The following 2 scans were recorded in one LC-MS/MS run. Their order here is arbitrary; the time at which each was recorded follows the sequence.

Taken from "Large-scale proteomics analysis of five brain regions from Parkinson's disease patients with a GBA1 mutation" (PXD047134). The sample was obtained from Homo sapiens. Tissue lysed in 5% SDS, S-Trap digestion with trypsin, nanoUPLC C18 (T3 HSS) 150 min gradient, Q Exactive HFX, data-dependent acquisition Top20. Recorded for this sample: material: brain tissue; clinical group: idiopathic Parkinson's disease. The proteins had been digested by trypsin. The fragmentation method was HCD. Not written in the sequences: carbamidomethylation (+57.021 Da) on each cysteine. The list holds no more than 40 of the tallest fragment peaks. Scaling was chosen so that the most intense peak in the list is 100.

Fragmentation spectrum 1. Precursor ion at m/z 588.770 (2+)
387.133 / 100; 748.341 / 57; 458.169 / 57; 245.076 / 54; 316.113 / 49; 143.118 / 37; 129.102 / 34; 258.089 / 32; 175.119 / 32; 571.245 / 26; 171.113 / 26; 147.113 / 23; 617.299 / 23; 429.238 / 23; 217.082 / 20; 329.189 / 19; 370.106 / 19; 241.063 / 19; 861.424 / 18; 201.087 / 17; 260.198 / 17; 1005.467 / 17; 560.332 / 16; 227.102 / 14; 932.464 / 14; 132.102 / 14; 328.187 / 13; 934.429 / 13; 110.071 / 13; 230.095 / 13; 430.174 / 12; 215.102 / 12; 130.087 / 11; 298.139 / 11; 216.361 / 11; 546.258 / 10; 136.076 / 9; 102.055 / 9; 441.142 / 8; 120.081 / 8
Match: DEAIMAQQDR
How sure: confident, 99%
Lower-ranked matches: -
Fragment ions: 102.055 imm. E | 175.119 y1 | 217.082 a2 | 245.076 b2 | 316.113 b3 | 546.258 y4 | 617.299 y5 | 748.341 y6 | 861.424 y7 | 932.464 y8
Elution time: 40.6 minutes

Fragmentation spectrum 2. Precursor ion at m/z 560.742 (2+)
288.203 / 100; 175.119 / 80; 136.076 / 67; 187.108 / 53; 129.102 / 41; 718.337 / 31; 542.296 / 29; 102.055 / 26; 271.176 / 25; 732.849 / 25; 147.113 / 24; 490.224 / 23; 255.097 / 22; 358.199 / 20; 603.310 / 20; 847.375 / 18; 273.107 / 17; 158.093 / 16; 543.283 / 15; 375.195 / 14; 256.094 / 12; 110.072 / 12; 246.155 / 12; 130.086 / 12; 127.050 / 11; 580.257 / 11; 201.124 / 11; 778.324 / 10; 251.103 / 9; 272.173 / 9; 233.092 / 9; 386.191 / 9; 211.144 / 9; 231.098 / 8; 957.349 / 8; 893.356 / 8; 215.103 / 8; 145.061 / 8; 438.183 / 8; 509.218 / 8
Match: GSEEN[Deamidated]LDEAR
How sure: confident, 99%
Lower-ranked matches: -
Fragment ions: 102.055 imm. E | 127.050 b2-H2O | 145.061 b2 | 158.093 y1-NH3 | 175.119 y1 | 246.155 y2 | 256.094 b3-H2O | 375.195 y3 | 490.224 y4 | 603.310 y5 | 718.337 y6 | 847.375 y7
Elution time: 31.9 minutes